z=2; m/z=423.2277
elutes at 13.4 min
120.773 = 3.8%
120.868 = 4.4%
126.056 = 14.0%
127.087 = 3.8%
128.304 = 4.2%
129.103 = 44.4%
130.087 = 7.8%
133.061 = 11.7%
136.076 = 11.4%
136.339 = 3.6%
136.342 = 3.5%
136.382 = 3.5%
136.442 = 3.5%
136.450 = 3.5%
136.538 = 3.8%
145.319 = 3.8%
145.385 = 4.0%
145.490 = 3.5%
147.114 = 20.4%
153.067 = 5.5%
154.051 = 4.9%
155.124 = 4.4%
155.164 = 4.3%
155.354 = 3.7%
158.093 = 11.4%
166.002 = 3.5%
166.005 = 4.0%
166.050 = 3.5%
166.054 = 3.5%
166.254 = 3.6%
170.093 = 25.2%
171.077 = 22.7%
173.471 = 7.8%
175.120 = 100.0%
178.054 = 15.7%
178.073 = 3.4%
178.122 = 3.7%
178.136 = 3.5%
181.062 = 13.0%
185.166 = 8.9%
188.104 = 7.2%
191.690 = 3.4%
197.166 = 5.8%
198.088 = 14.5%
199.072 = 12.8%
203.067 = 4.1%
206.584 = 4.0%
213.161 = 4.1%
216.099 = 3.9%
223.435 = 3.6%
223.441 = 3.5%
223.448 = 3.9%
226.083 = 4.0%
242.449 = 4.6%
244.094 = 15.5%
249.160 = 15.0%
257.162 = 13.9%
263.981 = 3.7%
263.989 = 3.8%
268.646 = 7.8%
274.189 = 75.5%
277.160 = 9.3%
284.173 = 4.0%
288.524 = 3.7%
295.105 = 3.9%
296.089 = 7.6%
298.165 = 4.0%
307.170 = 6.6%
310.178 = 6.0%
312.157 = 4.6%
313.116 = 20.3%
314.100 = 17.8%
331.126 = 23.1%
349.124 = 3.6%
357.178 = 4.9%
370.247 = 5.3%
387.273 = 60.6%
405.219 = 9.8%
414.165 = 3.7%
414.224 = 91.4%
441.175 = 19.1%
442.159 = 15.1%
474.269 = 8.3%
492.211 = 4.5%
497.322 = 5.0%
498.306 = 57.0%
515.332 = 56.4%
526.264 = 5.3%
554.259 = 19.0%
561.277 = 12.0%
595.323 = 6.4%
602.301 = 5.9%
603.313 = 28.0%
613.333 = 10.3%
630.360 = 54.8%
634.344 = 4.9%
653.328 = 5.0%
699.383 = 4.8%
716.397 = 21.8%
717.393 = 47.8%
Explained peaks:
175.120 y1
274.189 y2
387.273 y3
515.332 y4
630.360 y5
717.393 y6
216.099 b2
331.126 b3
158.093 y1-NH3
257.162 y2-NH3
370.247 y3-NH3
497.322 y4-H2O
498.306 y4-NH3
613.333 y5-NH3
307.170 y5-NH3(2+)
699.383 y6-H2O
198.088 b2-H2O
199.072 b2-NH3
313.116 b3-H2O
314.100 b3-NH3
441.175 b4-H2O
442.159 b4-NH3
554.259 b5-H2O
653.328 b6-H2O
188.104 a2
414.224 prec-H2O(2+)
185.166 int(LV-CO)
203.067 int(SD)
213.161 int(LV)
244.094 int(DQ)
357.178 int(DQL)
Best candidate: QSDQLVR
How sure: 0.99
Formula: C34H60N12O13
Calculated mass: 844.4403 Da
Error: +0.7 ppm
Bonds covered: 6 of 6
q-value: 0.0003
Protein match: Large ribosomal subunit protein uL1 (rplA, Q1Q131)
Protein's organism: Kuenenia stuttgartiensis
Measured neutral mass: 844.441 Da

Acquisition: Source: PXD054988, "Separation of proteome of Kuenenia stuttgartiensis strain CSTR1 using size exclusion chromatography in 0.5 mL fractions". Sample from Candidatus Kuenenia stuttgartensis. Proteins were cut into peptides with trypsin. Acquisition: HCD on Orbitrap Fusion.